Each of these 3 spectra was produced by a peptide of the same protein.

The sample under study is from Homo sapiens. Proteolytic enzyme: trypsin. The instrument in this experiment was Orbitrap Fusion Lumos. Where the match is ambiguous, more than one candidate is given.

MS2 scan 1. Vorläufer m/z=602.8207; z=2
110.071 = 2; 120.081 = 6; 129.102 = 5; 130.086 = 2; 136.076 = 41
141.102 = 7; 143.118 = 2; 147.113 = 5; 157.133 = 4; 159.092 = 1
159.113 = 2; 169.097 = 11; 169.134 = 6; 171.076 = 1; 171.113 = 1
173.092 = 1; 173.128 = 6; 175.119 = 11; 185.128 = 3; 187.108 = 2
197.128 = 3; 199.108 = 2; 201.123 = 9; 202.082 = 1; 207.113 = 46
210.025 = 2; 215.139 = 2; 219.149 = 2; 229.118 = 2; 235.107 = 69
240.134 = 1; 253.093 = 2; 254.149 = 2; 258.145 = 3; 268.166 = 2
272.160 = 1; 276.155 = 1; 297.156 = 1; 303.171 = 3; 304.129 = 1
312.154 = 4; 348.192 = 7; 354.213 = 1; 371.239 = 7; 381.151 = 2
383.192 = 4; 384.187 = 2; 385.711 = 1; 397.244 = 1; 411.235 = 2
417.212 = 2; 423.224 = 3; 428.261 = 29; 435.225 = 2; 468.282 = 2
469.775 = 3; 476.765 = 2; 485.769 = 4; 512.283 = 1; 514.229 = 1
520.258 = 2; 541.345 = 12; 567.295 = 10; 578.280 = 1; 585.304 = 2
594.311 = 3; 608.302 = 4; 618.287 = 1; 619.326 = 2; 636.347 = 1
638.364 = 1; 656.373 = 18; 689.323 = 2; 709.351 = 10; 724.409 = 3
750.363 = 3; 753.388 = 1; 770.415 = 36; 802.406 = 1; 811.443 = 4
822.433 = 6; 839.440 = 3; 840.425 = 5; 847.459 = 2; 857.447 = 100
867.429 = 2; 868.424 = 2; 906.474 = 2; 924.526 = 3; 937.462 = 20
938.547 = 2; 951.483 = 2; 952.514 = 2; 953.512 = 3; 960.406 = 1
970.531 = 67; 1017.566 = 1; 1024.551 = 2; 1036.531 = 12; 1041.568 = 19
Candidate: YALSNS[+27.9949]IGPVR 0.90
Peak assignments: 136.076 is imm Y, 143.118 is internal IG-CO, 157.133 is internal AL-CO, 169.134 is internal PV-CO, 171.113 is internal IG, 173.128 is internal LS-CO, 175.119 is y1, 185.128 is internal AL, 197.128 is internal PV, 201.123 is internal LS, 202.082 is internal SN, 207.113 is a2, 229.118 is internal S[+27.9949]I, 235.107 is b2, 254.149 is internal GPV, 268.166 is internal IGP, 272.160 is internal ALS, 348.192 is b3, 354.213 is y3-NH3, 371.239 is y3, 383.192 is internal S[+27.9949]IGP, 385.711 is y7++, 411.235 is y4-NH3, 417.212 is b4-H2O, 428.261 is y4, 435.225 is b4, 476.765 is y9-H2O++, 485.769 is y9++, 512.283 is y10-H2O++, 541.345 is y5, 594.311 is parent-NH3++, 638.364 is y6-H2O, 656.373 is y6, 753.388 is y7-NH3, 770.415 is y7, 839.440 is y8-H2O, 840.425 is y8-NH3, 857.447 is y8, 952.514 is y9-H2O, 953.512 is y9-NH3, 970.531 is y9, 1024.551 is y10-NH3, 1041.568 is y10

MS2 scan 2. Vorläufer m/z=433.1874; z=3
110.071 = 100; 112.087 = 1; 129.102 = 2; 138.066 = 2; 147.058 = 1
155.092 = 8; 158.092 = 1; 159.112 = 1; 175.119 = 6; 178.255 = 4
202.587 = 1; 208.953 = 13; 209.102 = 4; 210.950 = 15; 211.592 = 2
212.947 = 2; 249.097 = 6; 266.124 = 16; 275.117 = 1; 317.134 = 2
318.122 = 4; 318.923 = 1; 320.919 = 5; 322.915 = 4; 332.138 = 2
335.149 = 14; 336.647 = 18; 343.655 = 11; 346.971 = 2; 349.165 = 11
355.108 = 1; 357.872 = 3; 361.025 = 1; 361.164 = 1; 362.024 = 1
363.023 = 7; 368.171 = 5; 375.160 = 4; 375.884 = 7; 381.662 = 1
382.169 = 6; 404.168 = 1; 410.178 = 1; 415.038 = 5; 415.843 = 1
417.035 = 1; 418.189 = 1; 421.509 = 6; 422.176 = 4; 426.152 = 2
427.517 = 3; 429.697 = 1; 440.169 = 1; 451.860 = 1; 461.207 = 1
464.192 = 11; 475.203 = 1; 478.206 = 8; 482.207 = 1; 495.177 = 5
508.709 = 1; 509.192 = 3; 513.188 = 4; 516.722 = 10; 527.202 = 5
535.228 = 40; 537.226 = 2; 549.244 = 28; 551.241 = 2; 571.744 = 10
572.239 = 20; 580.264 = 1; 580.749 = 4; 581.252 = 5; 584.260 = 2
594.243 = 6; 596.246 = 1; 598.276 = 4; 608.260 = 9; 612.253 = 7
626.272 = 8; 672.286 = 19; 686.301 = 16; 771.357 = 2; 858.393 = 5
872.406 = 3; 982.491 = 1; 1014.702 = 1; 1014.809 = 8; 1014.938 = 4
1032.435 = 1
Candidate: HQC[+71.0371]SVHAEC[+57.0215]R 0.90
Peak assignments: 110.071 is imm H, 112.087 is imm R-NH3, 158.092 is y1-NH3, 175.119 is y1, 209.102 is internal HA, 249.097 is b2-NH3, 266.124 is b2, 318.122 is y2-NH3, 335.149 is y2, 336.647 is y5++, 382.169 is b6++, 427.517 is parent-NH3+++, 429.697 is y7++, 440.169 is b3, 464.192 is y3, 482.207 is b8++, 509.192 is b4-H2O, 516.722 is y8++, 527.202 is b4, 535.228 is y4, 571.744 is y9-H2O++, 572.239 is y9-NH3++, 580.749 is y9++, 581.252 is y9++ isotope, 598.276 is a5, 608.260 is b5-H2O, 626.272 is b5, 672.286 is y5, 771.357 is y6, 858.393 is y7, 1032.435 is y8

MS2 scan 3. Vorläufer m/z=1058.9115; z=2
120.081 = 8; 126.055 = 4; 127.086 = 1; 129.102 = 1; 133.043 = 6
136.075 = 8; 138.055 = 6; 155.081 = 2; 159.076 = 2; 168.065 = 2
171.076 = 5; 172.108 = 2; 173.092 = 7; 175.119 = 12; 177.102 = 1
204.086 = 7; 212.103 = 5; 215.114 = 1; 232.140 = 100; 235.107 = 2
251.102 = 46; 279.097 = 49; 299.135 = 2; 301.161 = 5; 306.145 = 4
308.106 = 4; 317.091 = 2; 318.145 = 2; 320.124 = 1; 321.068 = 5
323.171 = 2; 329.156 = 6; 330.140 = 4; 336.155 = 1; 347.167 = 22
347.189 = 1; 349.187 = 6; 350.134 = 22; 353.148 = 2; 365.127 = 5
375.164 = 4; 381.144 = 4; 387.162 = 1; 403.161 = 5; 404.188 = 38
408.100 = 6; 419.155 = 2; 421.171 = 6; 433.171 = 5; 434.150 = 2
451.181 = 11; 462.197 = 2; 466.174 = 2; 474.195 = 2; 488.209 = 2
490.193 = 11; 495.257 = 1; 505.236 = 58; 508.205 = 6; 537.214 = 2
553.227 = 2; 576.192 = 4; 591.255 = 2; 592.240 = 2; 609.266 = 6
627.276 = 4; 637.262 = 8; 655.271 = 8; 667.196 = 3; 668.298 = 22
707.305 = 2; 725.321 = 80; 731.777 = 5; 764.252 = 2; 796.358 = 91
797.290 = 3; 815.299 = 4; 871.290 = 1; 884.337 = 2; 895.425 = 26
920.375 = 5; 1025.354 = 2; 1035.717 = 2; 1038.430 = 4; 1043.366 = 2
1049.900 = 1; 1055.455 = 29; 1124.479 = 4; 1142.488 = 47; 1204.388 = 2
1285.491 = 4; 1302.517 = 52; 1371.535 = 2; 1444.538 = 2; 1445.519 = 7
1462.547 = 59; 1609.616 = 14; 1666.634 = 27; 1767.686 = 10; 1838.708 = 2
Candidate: DYATGFC[+57.0215]C[+57.0215]SC[+57.0215]VAGYTGN[+0.9840]GR 0.99
Peak assignments: 120.081 is imm F, 133.043 is imm C(cam), 136.075 is imm Y, 155.081 is internal AT-H2O, 159.076 is internal TG, 173.092 is internal AT, 175.119 is y1, 215.114 is y2-NH3, 232.140 is y2, 235.107 is internal YA, 251.102 is a2, 279.097 is b2, 306.145 is internal TGF, 308.106 is internal FC[+57.0215], 318.145 is internal YAT-H2O, 321.068 is internal C[+57.0215]C[+57.0215], 329.156 is y3-H2O, 330.140 is y3-NH3, 336.155 is internal YAT, 347.167 is y3, 350.134 is b3, 365.127 is internal GFC[+57.0215], 387.162 is y4-NH3, 404.188 is y4, 408.100 is internal C[+57.0215]C[+57.0215]S, 433.171 is b4-H2O, 451.181 is b4, 466.174 is internal TGFC[+57.0215], 488.209 is y5-NH3, 490.193 is b5-H2O, 505.236 is y5, 508.205 is b5, 627.276 is a6, 637.262 is b6-H2O, 655.271 is b6, 668.298 is y6, 707.305 is y7-H2O, 725.321 is y7, 731.777 is y13++, 796.358 is y8, 797.290 is b7-H2O, 815.299 is b7, 895.425 is y9, 1038.430 is y10-NH3, 1049.900 is parent-H2O++, 1055.455 is y10, 1124.479 is y11-H2O, 1142.488 is y11, 1204.388 is b10-H2O, 1285.491 is y12-NH3, 1302.517 is y12, 1444.538 is y13-H2O, 1445.519 is y13-NH3, 1462.547 is y13, 1609.616 is y14, 1666.634 is y15, 1767.686 is y16, 1838.708 is y17

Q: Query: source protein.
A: Nidogen-1 (NID1, P14543).

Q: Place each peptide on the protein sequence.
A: HQCSVHAECR (395-404), DYATGFCCSCVAGYTGNGR (405-423), YALSNSIGPVR (651-661).

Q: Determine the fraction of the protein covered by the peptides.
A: Residues covered: 40; residues in the protein: 1247; coverage: 3%.